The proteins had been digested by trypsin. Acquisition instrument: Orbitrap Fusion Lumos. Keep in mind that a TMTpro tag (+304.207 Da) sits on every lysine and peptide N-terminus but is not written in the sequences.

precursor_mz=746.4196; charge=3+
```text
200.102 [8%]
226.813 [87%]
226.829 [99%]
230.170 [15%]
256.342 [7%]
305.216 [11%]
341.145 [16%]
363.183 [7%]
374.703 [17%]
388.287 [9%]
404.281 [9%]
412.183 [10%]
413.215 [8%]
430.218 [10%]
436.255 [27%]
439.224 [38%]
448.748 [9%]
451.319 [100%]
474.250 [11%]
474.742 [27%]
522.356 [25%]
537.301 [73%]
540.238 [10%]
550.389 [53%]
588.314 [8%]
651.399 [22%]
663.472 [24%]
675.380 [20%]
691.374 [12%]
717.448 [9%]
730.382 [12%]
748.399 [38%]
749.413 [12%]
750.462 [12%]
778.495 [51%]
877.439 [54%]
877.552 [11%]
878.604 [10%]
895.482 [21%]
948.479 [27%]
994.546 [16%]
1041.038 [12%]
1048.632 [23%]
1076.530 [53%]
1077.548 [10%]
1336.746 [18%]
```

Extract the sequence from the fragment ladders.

At charge 3+, a precursor m/z of 746.4196 gives a neutral mass of 2236.237 Da.

The y series goes from the C-terminus, and its starting value is water plus a proton (19.018):
y1 451.319: +432.301 = K(+304.21)
y2 550.389: +99.070 = V
y3 663.472: +113.083 = L/I
y4 778.495: +115.023 = D
y(n) 1048.632: +270.137 = a gap that fits N + R (order open)
Spacing between the final y ion and MH+: 1188.61 = a stretch that the mass alone does not identify

b ladder from the N-terminus, baseline proton = 1.007:
b1 436.255: +435.248 = M with the terminal +304.21
b2 537.301: +101.046 = T
b4 691.374: +154.073 = a gap that fits G + P (order open)
b5 748.399: +57.025 = G
b6 877.439: +129.040 = tentatively E
b7 948.479: +71.040 = A
b8 1076.530: +128.051 = Q

b 1076.530 plus y 1048.632 differs from the neutral mass plus two protons by 113.09 = L/I

So far the sequence reads MT{154.073}G{129.040}AQL{270.137}DLVK, with masses in place of the unread parts. L = Leu or Ile.

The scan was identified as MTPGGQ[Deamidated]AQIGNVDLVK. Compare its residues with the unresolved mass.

154.073 Da is PG, whose residues add up to 154.074.
129.040 Da is Q[Deamidated], whose residues add up to 129.043.
270.137 Da is GNV, whose residues add up to 270.133.
Peptide mass: 2236.238 Da (calculated).

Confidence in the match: 99%
Explained peaks:
- y1+, 451.319
- y2+, 550.389
- y3+, 663.472
- y4+, 778.495
- y7+, 1048.632
- b1+, 436.255
- b2+, 537.301
- b4+, 691.374
- b5+, 748.399
- b6+, 877.439
- b7+, 948.479
- b8+, 1076.530
- b5-H2O+, 730.382
- internal AQ, 200.102
- internal PGGQ[Deamidated], 341.145
- internal PGGQ[Deamidated]A, 412.183
- internal QIGN, 413.215
- internal PGGQ[Deamidated]AQ, 540.238
- cleaved tag, 305.216